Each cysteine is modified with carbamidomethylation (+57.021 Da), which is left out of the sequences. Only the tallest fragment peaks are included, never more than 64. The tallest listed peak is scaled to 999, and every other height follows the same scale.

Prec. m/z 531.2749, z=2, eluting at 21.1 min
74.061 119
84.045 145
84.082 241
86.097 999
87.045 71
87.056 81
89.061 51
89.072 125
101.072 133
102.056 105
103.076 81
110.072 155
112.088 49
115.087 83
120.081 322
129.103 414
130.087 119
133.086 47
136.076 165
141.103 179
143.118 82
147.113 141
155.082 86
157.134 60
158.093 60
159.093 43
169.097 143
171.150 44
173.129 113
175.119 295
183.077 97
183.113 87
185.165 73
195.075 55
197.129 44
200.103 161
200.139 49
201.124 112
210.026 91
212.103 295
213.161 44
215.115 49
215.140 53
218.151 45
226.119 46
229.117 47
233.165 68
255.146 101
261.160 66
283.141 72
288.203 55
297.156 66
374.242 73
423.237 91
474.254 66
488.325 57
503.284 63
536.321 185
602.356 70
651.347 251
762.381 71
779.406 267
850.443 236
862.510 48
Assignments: 175.119 (y1 +R), 423.237 (y3 +TF), 536.321 (y4 +L), 651.347 (y5 +D), 779.406 (y6 +Q), 850.443 (y7 +A), 474.254 (y8²⁺ +P), 212.103 (b3 +GGP), 283.141 (b4 +A), 158.093 (y1-NH3), 762.381 (y6-NH3), 87.056 (a2), 255.146 (a4), 141.103 (internal PA-CO), 155.082 (internal GP), 169.097 (internal PA), 197.129 (internal LT-H2O), 200.103 (internal AQ), 201.124 (internal DL-CO), 215.140 (internal LT), 226.119 (internal GPA), 229.117 (internal DL), 297.156 (internal PAQ), 74.061 (immonium T), 84.045 (immonium Q-NH3), 86.097 (immonium L/I), 101.072 (immonium Q), 112.088 (immonium R-NH3), 120.081 (immonium F)
Top candidate: GGPAQDLTFR
Probability correct: 99%
Elemental formula: C46H72N14O15 | Precursor mass error: +4.8 ppm | Intensity explained: 60% | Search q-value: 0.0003 | Observed mass: 1060.535 Da | Order not fixed by the main ion series: T8-F9

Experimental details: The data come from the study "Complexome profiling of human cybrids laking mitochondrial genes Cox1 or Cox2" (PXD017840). Taxonomy: Homo sapiens. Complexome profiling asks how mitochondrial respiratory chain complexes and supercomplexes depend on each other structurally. Sample conditions: run type: fraction series; strain: 143B osteosarcoma-derived cybrid; genotype: lacking mitochondrial MT-CO1 (Cox1); extract: blue-native gel slice, in-gel tryptic digest; fraction: 37. Protease for the digest: trypsin. Run on Q Exactive, fragmented with HCD.